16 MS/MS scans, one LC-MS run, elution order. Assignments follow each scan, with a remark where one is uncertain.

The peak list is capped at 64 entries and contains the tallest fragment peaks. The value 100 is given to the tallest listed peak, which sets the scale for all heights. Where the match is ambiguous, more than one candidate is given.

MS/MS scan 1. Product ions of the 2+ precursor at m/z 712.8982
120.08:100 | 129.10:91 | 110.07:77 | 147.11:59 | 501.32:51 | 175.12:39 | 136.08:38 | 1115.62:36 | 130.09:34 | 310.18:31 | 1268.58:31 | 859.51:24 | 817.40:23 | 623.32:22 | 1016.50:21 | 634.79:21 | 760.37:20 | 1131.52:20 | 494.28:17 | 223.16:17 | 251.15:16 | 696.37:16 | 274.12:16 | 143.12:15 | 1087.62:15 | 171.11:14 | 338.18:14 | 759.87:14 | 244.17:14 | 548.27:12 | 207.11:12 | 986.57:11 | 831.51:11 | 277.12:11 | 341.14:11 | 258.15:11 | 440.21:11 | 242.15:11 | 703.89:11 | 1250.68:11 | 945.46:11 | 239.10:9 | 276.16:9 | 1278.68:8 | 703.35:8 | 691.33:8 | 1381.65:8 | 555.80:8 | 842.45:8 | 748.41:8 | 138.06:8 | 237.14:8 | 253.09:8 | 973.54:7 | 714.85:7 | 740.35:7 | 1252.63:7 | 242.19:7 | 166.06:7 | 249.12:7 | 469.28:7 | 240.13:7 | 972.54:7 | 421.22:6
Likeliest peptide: AVAAHNALVAEVEK with an M+3 precursor - likely
Fragment assignments: y1 = 147.11, y2 = 276.16, y9 = 972.54, b2 = 171.11, b3 = 242.15, b8 = 748.41, y1-H2O = 129.10, y1-NH3 = 130.09, y2-H2O = 258.15, a2 = 143.12, imm H = 110.07

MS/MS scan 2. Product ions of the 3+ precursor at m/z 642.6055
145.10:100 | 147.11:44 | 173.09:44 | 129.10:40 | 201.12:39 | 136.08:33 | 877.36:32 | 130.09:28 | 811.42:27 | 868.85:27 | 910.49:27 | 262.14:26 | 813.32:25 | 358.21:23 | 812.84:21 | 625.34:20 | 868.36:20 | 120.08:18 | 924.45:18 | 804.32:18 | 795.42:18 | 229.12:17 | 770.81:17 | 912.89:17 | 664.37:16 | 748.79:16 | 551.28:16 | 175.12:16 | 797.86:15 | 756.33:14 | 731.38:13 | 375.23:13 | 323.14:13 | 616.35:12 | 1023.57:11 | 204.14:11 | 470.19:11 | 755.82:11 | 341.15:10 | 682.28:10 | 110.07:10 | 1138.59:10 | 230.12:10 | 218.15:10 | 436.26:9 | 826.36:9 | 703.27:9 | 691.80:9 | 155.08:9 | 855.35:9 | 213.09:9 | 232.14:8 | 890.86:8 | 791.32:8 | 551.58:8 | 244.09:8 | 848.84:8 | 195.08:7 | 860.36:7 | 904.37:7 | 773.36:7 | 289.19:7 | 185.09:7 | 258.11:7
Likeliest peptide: TAENFANFTGEQGYPGGK with a calcium ion in place of two protons (+37.947 Da); the site is not settled - toss-up
Fragment assignments: y1 = 147.11, y2 = 204.14, y4 = 358.21, y14^2 = 755.82, y15^2 = 812.84, y16^2 = 877.36, y17^2 = 912.89, b2 = 173.09, y1-H2O = 129.10, y1-NH3 = 130.09, y15-NH3^2 = 804.32, y16-H2O^2 = 868.36, y16-NH3^2 = 868.85, y17-NH3^2 = 904.37, b2-H2O = 155.08, a2 = 145.10, internal EN = 244.09, imm F = 120.08, imm Y = 136.08, y14^2+i = 756.33

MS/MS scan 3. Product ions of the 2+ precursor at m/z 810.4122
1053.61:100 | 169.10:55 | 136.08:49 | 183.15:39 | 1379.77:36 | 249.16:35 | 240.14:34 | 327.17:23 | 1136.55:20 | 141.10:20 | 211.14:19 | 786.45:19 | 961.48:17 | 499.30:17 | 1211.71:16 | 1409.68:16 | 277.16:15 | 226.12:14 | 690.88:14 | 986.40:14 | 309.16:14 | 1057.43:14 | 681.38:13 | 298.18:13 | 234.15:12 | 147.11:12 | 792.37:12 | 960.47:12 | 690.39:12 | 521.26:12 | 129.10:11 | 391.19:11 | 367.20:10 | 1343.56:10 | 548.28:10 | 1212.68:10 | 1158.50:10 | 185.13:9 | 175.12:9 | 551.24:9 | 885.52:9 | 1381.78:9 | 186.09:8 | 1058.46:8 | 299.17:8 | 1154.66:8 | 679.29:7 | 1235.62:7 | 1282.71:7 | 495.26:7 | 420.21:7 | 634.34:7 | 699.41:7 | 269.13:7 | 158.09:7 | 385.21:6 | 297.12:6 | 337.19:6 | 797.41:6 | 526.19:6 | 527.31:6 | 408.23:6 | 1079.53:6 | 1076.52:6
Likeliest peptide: PLSSVGSSLLQSDDSK - near certain
Error: +3.0 ppm
Fragment assignments: y1 = 147.11, y2 = 234.15, y5 = 551.24, y6 = 679.29, y7 = 792.37, y10 = 1079.53, y11 = 1136.55, y12 = 1235.62, y14 = 1409.68, b2 = 211.14, b3 = 298.18, b4 = 385.21, y1-H2O = 129.10, b4-H2O = 367.20, a2 = 183.15

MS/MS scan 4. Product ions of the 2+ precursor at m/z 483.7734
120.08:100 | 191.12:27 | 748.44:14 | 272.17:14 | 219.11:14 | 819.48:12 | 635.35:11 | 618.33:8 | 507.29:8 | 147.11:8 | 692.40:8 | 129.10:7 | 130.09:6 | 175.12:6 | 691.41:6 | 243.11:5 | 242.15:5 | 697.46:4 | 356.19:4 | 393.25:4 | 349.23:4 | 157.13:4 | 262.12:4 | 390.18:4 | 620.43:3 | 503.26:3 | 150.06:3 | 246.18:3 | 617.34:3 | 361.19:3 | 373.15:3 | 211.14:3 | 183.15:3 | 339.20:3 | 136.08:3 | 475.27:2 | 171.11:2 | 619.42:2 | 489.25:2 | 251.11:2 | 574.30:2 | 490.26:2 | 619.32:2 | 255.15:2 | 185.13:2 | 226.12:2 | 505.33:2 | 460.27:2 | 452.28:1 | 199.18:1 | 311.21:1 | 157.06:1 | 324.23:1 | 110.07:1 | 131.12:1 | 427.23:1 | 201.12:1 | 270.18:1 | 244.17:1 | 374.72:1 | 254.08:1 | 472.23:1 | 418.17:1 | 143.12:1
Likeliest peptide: FAIQNFVK - near certain
Error: -1.2 ppm
Fragment assignments: y1 = 147.11, y2 = 246.18, y3 = 393.25, y4 = 507.29, y5 = 635.35, y6 = 748.44, y6^2 = 374.72, y7 = 819.48, b2 = 219.11, b5 = 574.30, y1-H2O = 129.10, y1-NH3 = 130.09, y4-NH3 = 490.26, y5-NH3 = 618.33, a2 = 191.12, internal AI-CO = 157.13, internal AI = 185.13, internal IQ = 242.15, internal QN = 243.11, internal NF = 262.12, internal IQN = 356.19, internal NFV = 361.19, internal QNF = 390.18, internal AIQN = 427.23, internal QNFV = 489.25, internal IQNF = 503.26, imm F = 120.08

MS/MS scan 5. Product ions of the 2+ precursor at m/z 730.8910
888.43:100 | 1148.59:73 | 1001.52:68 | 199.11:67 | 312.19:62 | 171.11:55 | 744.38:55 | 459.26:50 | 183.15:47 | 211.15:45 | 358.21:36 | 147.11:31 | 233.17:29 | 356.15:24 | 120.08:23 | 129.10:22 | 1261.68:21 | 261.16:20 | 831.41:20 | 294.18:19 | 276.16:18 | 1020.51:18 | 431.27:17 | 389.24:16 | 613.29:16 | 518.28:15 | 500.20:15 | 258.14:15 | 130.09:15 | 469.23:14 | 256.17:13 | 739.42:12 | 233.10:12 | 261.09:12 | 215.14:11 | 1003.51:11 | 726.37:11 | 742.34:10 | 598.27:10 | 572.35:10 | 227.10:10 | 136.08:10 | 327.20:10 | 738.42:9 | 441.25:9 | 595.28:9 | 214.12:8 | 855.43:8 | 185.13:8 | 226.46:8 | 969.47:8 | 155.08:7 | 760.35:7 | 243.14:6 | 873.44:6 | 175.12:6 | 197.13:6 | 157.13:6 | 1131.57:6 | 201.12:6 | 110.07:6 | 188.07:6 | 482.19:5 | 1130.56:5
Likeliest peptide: TPIFIGSPEEIEK with an M+1 precursor - near certain
Fragment assignments: y1 = 147.11, y2 = 276.16, y3 = 389.24, y4 = 518.28, y6 = 744.38, y7 = 831.41, y8 = 888.43, y9 = 1001.52, y10 = 1148.59, y11 = 1261.68, b2 = 199.11, b3 = 312.19, b4 = 459.26, b5 = 572.35, y1-H2O = 129.10, y1-NH3 = 130.09, y2-H2O = 258.14, y6-H2O = 726.37, y10-NH3 = 1131.57, b3-H2O = 294.18, b4-H2O = 441.25, a2 = 171.11, a4 = 431.27, internal PI-CO = 183.15, internal PI = 211.15, internal EI-CO = 215.14, internal PE = 227.10, internal IF-CO = 233.17, internal EI = 243.14, internal IF = 261.16, internal PEE = 356.15, internal PIF = 358.21, internal PEEI = 469.23, internal PEEIE = 598.27, imm F = 120.08

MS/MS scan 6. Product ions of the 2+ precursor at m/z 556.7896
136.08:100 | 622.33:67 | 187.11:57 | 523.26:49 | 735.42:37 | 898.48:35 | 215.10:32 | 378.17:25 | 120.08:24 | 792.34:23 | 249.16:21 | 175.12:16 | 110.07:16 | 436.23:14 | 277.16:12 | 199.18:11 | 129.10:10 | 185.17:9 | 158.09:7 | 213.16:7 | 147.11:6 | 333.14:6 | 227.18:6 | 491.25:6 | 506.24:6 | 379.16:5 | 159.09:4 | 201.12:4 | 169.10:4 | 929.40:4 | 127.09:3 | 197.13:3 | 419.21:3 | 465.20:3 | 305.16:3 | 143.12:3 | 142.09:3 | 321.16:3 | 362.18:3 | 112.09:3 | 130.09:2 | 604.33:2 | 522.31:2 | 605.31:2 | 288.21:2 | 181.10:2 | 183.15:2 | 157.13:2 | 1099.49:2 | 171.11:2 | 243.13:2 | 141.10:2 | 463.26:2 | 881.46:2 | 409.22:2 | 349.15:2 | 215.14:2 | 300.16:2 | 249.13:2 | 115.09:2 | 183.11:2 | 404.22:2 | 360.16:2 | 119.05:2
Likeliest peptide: DVYLVSGGFR - near certain
Error: -1.4 ppm
Fragment assignments: y1 = 175.12, y4 = 436.23, y5 = 523.26, y6 = 622.33, y7 = 735.42, y8 = 898.48, b2 = 215.10, b3 = 378.17, b4 = 491.25, y1-NH3 = 158.09, y2-NH3 = 305.16, y3-NH3 = 362.18, y4-NH3 = 419.21, y5-NH3 = 506.24, y6-H2O = 604.33, y6-NH3 = 605.31, y8-NH3 = 881.46, b3-H2O = 360.16, a2 = 187.11, a4 = 463.26, internal LV-CO = 185.17, internal LV = 213.16, internal YL-CO = 249.16, internal YL = 277.16, internal SGGF = 349.15, imm R-NH3 = 112.09, imm F = 120.08, imm Y = 136.08

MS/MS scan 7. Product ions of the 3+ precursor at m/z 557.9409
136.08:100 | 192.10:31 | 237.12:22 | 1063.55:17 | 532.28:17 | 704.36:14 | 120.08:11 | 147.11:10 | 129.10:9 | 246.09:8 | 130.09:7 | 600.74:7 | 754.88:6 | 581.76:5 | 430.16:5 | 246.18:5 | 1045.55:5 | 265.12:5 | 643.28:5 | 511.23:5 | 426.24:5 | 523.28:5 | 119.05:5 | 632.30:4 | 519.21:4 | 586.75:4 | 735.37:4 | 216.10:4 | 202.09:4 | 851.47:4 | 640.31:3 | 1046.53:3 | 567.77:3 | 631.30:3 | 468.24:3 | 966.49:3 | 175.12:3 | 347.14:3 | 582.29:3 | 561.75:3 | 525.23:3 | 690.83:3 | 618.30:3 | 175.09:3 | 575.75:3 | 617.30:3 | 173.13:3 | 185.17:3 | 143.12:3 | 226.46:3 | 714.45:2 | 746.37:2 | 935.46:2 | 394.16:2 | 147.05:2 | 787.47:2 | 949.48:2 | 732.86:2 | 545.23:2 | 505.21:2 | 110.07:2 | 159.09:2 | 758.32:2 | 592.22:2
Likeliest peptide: unknown

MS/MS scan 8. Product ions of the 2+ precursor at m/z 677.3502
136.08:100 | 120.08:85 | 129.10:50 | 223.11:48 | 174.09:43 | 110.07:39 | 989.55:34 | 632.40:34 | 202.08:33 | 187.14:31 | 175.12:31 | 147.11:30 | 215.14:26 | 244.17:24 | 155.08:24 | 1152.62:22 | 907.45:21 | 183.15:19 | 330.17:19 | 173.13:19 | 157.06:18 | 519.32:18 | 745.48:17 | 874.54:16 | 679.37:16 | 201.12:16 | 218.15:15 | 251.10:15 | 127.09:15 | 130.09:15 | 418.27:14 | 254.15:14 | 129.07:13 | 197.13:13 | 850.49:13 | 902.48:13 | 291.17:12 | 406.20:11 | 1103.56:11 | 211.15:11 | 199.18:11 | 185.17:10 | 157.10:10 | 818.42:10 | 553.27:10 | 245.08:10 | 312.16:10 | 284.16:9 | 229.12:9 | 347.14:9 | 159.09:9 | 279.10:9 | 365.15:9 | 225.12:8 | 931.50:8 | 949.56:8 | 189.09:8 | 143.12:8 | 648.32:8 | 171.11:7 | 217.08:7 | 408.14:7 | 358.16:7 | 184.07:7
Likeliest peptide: NSYDEILTSLAK - near certain
Error: +2.6 ppm
Fragment assignments: y1 = 147.11, y2 = 218.15, y4 = 418.27, y5 = 519.32, y6 = 632.40, y7 = 745.48, y9 = 989.55, y10 = 1152.62, b2 = 202.08, b3 = 365.15, y1-H2O = 129.10, y1-NH3 = 130.09, y2-NH3 = 201.12, b2-H2O = 184.07, b3-H2O = 347.14, a2 = 174.09, internal DEI = 358.16, internal YDE = 408.14, imm Y = 136.08

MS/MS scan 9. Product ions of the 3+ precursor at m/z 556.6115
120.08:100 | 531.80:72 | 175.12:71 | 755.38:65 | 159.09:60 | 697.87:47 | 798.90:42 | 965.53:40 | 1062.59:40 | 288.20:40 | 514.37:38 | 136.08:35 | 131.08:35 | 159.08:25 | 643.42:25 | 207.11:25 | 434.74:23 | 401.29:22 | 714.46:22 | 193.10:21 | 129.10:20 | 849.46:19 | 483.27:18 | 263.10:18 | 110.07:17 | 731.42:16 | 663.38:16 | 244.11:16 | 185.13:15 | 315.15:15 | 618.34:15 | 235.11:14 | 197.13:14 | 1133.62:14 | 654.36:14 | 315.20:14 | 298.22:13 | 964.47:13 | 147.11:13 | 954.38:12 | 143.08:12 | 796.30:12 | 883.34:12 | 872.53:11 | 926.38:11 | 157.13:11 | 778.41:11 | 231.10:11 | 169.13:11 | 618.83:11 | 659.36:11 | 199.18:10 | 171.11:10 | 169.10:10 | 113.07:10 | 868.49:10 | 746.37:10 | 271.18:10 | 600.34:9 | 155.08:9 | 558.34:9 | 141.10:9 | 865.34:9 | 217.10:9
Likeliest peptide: ASDSANLDSAAELLLR, carrying a sodium ion in place of a proton (+21.982 Da) at an undetermined site - toss-up; ASDSANLDSAAELLIR with a sodium ion in place of a proton (+21.982 Da); the site is not settled - toss-up
The sequence fits with Ile and with Leu.
Fragment assignments for the first candidate: y1 = 175.12, y2 = 288.20, y3 = 401.29, y4 = 514.37, y5 = 643.42, y6 = 714.46, y8 = 872.53, y11^2 = 618.83, y12^2 = 654.36, y13^2 = 697.87, y14^2 = 755.38, y15^2 = 798.90, b2 = 159.08, b8 = 796.30, b9 = 883.34, b10 = 954.38, y2-NH3 = 271.18, y14-H2O^2 = 746.37, b9-H2O = 865.34, a2 = 131.08, a10 = 926.38

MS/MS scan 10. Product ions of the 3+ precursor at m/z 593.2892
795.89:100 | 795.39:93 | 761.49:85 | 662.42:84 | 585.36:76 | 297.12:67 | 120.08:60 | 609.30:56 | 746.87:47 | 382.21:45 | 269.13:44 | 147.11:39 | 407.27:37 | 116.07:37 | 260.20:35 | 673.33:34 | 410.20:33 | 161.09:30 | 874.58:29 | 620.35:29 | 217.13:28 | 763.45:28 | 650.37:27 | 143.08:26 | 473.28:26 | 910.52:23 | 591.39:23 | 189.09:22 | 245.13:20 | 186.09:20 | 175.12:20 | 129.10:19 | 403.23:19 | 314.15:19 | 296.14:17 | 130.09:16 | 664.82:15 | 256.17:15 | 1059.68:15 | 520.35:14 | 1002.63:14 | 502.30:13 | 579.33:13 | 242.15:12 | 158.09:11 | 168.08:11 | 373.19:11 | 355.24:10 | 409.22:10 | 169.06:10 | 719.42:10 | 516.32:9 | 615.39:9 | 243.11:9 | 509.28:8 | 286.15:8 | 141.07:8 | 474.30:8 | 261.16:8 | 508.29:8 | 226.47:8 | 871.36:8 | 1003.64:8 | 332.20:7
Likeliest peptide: STPFQPYSEVFGLQR and a sodium ion in place of a proton (+21.982 Da), position not fixed by the fragments - toss-up; STPFQPYSEVFGIQR + a sodium ion in place of a proton (+21.982 Da) (site open) - toss-up
The sequence fits with Ile and with Leu.
Fragment assignments for the first candidate: y1 = 175.12, y4 = 473.28, y5 = 620.35, y6 = 719.42, y10^2 = 609.30, y11^2 = 673.33, y12^2 = 746.87, y13^2 = 795.39, b2 = 189.09, y1-NH3 = 158.09, y2-NH3 = 286.15, a2 = 161.09, internal PFQ = 373.19, imm F = 120.08, y13^2+i = 795.89

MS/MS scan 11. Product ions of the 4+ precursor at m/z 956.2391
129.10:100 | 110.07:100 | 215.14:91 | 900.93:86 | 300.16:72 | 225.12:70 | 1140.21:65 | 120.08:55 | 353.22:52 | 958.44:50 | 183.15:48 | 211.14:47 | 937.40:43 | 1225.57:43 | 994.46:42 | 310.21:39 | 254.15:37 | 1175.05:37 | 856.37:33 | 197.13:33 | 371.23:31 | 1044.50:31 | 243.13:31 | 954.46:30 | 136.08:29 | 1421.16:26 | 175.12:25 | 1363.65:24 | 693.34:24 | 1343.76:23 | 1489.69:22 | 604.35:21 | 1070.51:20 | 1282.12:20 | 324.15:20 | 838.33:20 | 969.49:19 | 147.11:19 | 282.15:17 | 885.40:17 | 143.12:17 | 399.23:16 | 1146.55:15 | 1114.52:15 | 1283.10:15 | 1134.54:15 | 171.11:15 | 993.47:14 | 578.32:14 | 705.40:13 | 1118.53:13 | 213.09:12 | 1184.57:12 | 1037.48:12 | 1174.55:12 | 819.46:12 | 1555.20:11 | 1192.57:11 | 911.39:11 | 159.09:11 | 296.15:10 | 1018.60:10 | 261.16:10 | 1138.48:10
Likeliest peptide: HWGDNLNEGDVLVANHPSAGGSHLPDITVITPVFNK with an M+1 precursor - very likely
Fragment assignments: y1 = 147.11, y2 = 261.16, y4^2 = 254.15, y5 = 604.35, y6 = 705.40, y9 = 1018.60, y12 = 1343.76, b2 = 324.15, b22^2 = 1114.52, y1-H2O = 129.10, a2 = 296.15, imm H = 110.07, imm F = 120.08, imm W = 159.09

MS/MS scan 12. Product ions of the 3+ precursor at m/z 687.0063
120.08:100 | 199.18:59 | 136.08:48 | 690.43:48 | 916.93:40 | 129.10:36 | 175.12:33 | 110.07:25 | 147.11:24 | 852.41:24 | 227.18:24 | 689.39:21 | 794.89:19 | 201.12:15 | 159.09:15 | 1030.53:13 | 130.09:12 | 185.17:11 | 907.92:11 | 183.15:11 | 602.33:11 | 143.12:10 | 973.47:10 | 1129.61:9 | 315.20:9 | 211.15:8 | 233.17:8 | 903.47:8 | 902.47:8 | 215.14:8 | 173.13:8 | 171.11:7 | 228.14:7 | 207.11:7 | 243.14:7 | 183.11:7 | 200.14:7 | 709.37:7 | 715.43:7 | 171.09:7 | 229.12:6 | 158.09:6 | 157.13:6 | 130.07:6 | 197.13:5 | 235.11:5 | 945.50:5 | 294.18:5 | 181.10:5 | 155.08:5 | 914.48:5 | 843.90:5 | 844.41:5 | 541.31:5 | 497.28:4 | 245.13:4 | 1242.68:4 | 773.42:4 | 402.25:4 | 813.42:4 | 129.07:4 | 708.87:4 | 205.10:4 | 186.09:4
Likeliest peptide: LLEN(+0.98)GDRWETEIAENLR - near certain
Error: -2.3 ppm
Fragment assignments: y1 = 175.12, y3 = 402.25, y5 = 602.33, y8 = 945.50, y11^2 = 708.87, y13^2 = 794.89, y14^2 = 852.41, y15^2 = 916.93, y16^2 = 973.47, b2 = 227.18, y1-NH3 = 158.09, y14-NH3^2 = 843.90, y15-H2O^2 = 907.92, a2 = 199.18, imm W = 159.09, y11^2+i = 709.37

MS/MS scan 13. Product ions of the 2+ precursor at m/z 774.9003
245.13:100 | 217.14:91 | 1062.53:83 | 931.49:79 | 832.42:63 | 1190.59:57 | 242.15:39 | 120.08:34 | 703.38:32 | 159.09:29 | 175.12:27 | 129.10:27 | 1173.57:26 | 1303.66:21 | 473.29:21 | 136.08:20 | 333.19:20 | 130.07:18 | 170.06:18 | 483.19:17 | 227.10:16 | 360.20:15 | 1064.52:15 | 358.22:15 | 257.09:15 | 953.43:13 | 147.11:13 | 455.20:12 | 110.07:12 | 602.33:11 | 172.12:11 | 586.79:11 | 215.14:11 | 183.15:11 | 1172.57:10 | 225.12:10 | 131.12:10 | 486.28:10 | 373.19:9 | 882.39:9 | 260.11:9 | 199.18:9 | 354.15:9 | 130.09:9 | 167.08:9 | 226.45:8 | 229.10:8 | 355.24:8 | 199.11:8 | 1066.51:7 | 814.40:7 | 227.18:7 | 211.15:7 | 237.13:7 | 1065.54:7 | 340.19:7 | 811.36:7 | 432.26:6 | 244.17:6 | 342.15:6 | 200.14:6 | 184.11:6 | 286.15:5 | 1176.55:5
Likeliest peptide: MLIQMVETELGQR with an M+1 precursor - near certain
Fragment assignments: y1 = 175.12, y3 = 360.20, y4 = 473.29, y5 = 602.33, y6 = 703.38, y7 = 832.42, y8 = 931.49, y9 = 1062.53, y10 = 1190.59, y11 = 1303.66, b2 = 245.13, b3 = 358.22, b4 = 486.28, y2-NH3 = 286.15, y7-H2O = 814.40, y10-H2O = 1172.57, y10-NH3 = 1173.57, y10-H2O^2 = 586.79, a2 = 217.14, internal LI-CO = 199.18, internal LI = 227.18, internal IQ = 242.15, internal QM = 260.11, internal LIQ = 355.24, internal IQM = 373.19

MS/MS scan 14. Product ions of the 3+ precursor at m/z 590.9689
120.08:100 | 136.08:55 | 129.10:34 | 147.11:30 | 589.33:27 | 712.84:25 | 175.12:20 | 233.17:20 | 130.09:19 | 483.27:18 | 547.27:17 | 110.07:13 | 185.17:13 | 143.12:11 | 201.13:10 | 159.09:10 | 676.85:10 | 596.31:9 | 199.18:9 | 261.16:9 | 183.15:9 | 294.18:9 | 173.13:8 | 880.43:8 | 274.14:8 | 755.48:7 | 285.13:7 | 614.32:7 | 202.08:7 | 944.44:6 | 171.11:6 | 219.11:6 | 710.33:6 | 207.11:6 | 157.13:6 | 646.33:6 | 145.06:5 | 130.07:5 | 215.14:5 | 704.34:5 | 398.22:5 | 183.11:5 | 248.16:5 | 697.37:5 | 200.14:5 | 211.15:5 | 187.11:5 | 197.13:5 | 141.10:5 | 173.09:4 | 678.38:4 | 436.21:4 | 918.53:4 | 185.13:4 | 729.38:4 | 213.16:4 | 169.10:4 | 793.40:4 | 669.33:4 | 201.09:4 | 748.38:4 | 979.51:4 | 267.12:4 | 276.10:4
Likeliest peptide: EALSNVLVSFYPM(+15.99)AGR with an M+1 precursor - likely
Fragment assignments: y1 = 175.12, y5 = 547.27, y5^2 = 274.14, y6 = 710.33, y8 = 944.44, b2 = 201.09, b6 = 614.32, y5-CH4SO = 483.27, y6-CH4SO = 646.33, y7-CH4SO = 793.40, y8-CH4SO = 880.43, y9-CH4SO = 979.51, b6-H2O = 596.31, a2 = 173.09, internal M(+15.99)AG = 276.10, imm F = 120.08, imm Y = 136.08

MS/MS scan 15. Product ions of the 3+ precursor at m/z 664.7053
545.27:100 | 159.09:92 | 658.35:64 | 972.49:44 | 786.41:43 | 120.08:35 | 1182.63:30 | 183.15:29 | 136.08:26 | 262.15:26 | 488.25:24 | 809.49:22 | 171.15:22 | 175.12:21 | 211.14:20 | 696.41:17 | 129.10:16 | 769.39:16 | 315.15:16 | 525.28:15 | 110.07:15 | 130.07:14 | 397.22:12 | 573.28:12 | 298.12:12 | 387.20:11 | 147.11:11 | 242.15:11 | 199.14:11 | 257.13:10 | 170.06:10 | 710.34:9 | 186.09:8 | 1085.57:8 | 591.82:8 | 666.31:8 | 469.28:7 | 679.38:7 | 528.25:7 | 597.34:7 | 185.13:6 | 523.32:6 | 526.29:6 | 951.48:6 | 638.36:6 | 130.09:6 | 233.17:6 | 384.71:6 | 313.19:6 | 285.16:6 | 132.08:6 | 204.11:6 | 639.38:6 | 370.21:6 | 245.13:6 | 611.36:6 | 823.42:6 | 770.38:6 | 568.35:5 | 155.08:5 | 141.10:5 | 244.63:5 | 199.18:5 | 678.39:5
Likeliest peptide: VVGQALAGIPLWQLGPESR with an M+1 precursor - near certain
Fragment assignments: y1 = 175.12, y2 = 262.15, y4 = 488.25, y4^2 = 244.63, y5 = 545.27, y6 = 658.35, y7 = 786.41, y8 = 972.49, y9 = 1085.57, y10 = 1182.63, y10^2 = 591.82, b2 = 199.14, b6 = 568.35, b7 = 639.38, b8 = 696.41, b9 = 809.49, y5-NH3 = 528.25, y7-NH3 = 769.39, y7-H2O^2 = 384.71, b8-NH3 = 679.38, a2 = 171.15, internal GP = 155.08, internal IP-CO = 183.15, internal AL = 185.13, internal GQ = 186.09, internal IP = 211.14, internal QL = 242.15, internal GQA = 257.13, internal VGQ = 285.16, internal QAL = 313.19, internal WQ = 315.15, internal GQAL = 370.21, internal PLW = 397.22, imm W = 159.09

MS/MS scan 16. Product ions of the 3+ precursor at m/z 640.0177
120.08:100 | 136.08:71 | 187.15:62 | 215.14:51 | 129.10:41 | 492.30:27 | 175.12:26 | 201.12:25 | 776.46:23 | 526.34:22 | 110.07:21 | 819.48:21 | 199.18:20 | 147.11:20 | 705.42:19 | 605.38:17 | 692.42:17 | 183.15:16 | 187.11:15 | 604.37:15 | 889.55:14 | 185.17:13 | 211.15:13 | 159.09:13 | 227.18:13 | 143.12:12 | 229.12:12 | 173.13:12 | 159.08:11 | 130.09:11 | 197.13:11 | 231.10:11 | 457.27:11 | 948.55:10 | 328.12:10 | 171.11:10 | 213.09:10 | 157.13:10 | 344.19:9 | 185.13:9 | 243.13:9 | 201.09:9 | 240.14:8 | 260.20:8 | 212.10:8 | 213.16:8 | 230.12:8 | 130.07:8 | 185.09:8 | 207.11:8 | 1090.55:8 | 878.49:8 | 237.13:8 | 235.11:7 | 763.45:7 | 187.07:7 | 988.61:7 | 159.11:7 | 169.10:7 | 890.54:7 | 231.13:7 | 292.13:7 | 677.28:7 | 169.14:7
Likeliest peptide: LITELIGSPDDASLGFLR with an M+1 precursor - toss-up; IITELIGSPDDASLGFLR with an M+1 precursor - toss-up
The sequence fits with Ile and with Leu.
Fragment assignments for the first candidate: y1 = 175.12, y4 = 492.30, y5 = 605.38, y6 = 692.42, y7 = 763.45, y8 = 878.49, y10 = 1090.55, b2 = 227.18, b4 = 457.27, a2 = 199.18, internal PDD = 328.12, internal ITE = 344.19, imm F = 120.08

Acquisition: Enzyme: trypsin. The technique used to fragment the peptides was HCD.